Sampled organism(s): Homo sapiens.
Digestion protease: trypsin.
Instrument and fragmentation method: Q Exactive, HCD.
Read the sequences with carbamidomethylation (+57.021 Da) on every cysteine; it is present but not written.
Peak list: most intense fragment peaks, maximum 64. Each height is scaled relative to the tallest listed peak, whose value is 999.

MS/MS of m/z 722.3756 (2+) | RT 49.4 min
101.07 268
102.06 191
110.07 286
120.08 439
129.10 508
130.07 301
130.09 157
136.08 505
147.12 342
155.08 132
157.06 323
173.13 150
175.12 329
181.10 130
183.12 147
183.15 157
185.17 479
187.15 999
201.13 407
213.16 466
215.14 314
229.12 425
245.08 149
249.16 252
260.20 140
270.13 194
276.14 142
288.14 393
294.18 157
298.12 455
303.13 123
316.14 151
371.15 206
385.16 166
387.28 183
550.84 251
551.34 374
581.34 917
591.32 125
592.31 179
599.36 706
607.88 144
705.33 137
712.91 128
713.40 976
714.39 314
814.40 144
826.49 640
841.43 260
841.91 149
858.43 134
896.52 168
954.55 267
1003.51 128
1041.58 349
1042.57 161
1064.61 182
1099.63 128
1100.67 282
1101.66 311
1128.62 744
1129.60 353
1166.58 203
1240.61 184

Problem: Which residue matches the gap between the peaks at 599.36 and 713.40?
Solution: A difference of 114.04 is observed; it matches asparagine (N), residue mass 114.04.

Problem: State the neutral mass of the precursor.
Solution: The m/z less the proton mass (1.00728), all multiplied by 2, is 1442.737 Da.

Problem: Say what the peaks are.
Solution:
mz,ion
175.12,y1 +R
387.28,y3 +LV
599.36,y5 +PD
713.40,y6 +N
826.49,y7 +I
954.55,y8 +Q
1041.58,y9 +S
1128.62,y10 +S
316.14,b2 +EW
298.12,b2-H2O
385.16,b3-H2O
102.06,a1
288.14,a2
303.13,internal SSQ
101.07,immonium Q

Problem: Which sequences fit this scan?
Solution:
- EWSSQINPDLVR, probability 99%

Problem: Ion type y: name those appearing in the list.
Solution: y1, y3, y5, y6, y7, y8, y9 and y10.

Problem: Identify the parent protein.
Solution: Glutamate--cysteine ligase regulatory subunit (GCLM, P48507), residues 53 to 64.

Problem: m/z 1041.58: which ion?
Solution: m/z 1041.58: y9, the last 9 residues (SQINPDLVR), charge 1+.